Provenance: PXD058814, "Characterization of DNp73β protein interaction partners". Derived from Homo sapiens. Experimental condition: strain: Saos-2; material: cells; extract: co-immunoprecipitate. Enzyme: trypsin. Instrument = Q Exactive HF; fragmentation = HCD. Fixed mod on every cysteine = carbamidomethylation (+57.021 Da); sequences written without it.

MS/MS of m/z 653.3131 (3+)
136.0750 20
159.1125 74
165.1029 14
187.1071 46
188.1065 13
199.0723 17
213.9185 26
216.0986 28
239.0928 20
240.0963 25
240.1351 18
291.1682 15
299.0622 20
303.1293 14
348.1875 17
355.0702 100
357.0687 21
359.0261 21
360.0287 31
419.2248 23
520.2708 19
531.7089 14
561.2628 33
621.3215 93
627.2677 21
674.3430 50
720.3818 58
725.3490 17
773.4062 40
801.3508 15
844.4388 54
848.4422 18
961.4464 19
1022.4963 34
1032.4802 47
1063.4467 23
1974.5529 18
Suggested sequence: SVSSQSSSSVSSQVTTAGSGK
Reliability: 90%
Lower-ranked matches: none found
PTMs: none
Precursor error: -3.1 ppm
Intensity explained: 39%
Bonds covered: 9 of 20
Protein: CDKN2A-interacting protein (CDKN2AIP, Q9NXV6)
Observed mass: 1956.917 Da
Identified fragments:
| m/z | ion |
|---|---|
| 159.11 | a2 |
| 187.11 | b2 |
| 216.10 | internal-AGS |
| 291.17 | y3 |
| 303.13 | internal-SSQ |
| 348.19 | y4 |
| 419.22 | y5 |
| 520.27 | y6 |
| 621.32 | y7 |
| 720.38 | y8 |
| 848.44 | y9 |
| 1022.50 | y11 |